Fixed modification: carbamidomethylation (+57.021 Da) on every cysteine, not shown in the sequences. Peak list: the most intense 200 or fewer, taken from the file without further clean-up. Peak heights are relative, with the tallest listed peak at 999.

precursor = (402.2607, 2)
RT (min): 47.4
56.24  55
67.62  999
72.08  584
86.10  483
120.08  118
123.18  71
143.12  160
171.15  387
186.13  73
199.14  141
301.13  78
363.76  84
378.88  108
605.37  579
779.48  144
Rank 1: VVAVFLR
P(correct): 0.60
Also possible: something unlisted, 0.40
Observed mass: 802.507 Da
Annotated peaks: 605.37 -> y5; 199.14 -> b2; 171.15 -> a2; 72.08 -> imm(V); 86.10 -> imm(L/I); 120.08 -> imm(F)

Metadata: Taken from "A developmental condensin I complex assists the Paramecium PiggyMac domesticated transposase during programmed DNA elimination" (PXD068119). Taxon: Paramecium tetraurelia. Proteins were digested with trypsin. MS used: timsTOF Pro 2.